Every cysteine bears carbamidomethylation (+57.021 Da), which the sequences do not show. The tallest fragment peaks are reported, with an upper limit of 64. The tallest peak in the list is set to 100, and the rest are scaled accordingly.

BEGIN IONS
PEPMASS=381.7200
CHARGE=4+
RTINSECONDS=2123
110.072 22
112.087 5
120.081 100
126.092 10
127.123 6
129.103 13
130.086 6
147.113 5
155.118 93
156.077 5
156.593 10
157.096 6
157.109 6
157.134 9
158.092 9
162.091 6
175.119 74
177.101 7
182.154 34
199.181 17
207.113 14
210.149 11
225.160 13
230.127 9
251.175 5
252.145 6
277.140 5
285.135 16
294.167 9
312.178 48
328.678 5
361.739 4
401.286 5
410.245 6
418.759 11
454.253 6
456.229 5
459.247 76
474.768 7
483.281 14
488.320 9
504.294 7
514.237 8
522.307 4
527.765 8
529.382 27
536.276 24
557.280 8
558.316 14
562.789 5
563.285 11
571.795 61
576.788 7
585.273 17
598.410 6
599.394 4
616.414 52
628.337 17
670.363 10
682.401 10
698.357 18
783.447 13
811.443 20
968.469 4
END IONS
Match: (+42.01)-ILLANRNEVFHR, fairly confident, 90%
Mods: acetylation on the N-terminus | Intensity explained: 51% | Backbone bonds with an ion: 7 of 11 | Precursor neutral mass: 1522.851 Da | Order not shown by the fragments: I1-L2, N5-E8
Peaks accounted for: [(110.072, "Imm-H"), (112.087, "Imm-R-NH3"), (120.081, "Imm-F"), (156.593, "y2^2+"), (157.109, "y1-H2O"), (158.092, "y1-NH3"), (175.119, "y1"), (230.127, "y3^2+"), (251.175, "b2-H2O"), (285.135, "internal FH"), (294.167, "y2-H2O"), (312.178, "y2"), (410.245, "b7-H2O^2+"), (456.229, "internal ANRN"), (459.247, "y3"), (474.768, "b8-H2O^2+"), (514.237, "internal NRNE"), (527.765, "y8-NH3^2+"), (536.276, "y8^2+"), (558.316, "y4"), (562.789, "y9-H2O^2+"), (563.285, "y9-NH3^2+"), (571.795, "y9^2+"), (628.337, "y10^2+")]

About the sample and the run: Species sampled: Homo sapiens. Digestion: trypsin. Dissociation method: HCD.